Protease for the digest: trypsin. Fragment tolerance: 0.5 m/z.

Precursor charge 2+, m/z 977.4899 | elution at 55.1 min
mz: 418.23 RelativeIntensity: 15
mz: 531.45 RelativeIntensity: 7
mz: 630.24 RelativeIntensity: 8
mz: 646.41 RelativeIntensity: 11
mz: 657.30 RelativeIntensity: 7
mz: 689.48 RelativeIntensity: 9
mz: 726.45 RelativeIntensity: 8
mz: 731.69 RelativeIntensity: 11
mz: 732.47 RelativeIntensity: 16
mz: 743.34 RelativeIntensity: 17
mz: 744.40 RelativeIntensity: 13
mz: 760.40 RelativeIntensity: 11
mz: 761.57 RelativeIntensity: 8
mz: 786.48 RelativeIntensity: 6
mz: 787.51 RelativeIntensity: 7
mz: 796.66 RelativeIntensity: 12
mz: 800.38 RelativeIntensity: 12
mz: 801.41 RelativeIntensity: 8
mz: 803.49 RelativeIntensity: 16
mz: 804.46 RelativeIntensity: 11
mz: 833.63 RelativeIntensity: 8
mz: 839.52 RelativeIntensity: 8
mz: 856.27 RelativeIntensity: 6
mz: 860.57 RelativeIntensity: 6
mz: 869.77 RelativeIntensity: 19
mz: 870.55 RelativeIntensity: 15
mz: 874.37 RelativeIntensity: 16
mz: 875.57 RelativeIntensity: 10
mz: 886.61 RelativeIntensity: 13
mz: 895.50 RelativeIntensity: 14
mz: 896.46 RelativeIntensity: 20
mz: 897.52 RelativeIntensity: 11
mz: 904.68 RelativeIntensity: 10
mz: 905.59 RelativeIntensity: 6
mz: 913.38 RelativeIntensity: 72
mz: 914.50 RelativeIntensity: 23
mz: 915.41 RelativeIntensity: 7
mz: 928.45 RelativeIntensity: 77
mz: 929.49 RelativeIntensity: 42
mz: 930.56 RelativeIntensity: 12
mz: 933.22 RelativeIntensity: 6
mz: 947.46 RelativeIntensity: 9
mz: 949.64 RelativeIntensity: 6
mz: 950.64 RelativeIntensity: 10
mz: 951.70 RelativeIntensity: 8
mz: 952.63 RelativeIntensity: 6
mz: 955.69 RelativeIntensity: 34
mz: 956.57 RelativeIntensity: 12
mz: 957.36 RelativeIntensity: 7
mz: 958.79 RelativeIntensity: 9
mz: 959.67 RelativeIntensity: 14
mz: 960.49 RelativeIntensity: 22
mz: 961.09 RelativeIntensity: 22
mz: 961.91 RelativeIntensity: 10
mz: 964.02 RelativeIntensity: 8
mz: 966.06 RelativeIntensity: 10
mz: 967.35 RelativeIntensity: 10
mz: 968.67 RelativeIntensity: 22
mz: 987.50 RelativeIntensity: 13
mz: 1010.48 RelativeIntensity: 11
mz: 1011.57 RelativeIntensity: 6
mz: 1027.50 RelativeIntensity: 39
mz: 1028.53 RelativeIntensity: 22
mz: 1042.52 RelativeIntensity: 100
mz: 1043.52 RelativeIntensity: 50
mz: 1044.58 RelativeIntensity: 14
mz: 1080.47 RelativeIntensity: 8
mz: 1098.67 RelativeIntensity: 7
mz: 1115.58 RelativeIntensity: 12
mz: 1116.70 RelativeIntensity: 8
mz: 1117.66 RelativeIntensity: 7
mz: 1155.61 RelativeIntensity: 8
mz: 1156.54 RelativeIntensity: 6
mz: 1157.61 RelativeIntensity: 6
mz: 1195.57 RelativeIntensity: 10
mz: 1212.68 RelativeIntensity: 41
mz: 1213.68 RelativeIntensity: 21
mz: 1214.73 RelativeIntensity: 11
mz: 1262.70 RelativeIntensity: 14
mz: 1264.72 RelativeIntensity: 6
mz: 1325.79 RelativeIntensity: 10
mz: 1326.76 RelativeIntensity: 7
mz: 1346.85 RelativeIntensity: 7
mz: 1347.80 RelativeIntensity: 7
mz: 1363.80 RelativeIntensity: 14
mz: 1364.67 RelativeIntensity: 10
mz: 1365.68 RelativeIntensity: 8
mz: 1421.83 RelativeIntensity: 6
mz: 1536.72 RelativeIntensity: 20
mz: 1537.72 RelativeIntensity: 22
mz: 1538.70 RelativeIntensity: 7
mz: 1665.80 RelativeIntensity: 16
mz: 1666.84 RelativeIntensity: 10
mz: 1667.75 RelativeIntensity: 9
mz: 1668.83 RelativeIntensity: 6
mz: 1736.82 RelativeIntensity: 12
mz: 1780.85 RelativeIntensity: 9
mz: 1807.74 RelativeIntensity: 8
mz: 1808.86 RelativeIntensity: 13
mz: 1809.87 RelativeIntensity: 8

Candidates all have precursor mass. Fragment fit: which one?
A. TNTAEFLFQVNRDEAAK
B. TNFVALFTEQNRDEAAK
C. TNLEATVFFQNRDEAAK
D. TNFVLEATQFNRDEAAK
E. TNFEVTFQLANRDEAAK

E, namely TNFEVTFQLANRDEAAK. Ion matches (b and y): 11 for A, 13 for B, 12 for C, 13 for D and 21 for E.

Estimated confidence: almost certain
Peak annotations:
y4	418.23
y6	689.48
y7-NH3	786.48
y14-H2O(2+)	787.51
y14(2+)	796.66
y7	803.49
b7	839.52
y8	874.37
y8 isotope	875.57
b8	967.35
precursor-H2O(2+)	968.67
y9	987.50
b9	1080.47
y10-NH3	1098.67
y10	1115.58
y10 isotope	1116.70
y11	1262.70
y12	1363.80
y12 isotope	1364.67
b12	1421.83
b13	1536.72
b13 isotope	1537.72
b14	1665.80
b14 isotope	1666.84
b15	1736.82
b16	1807.74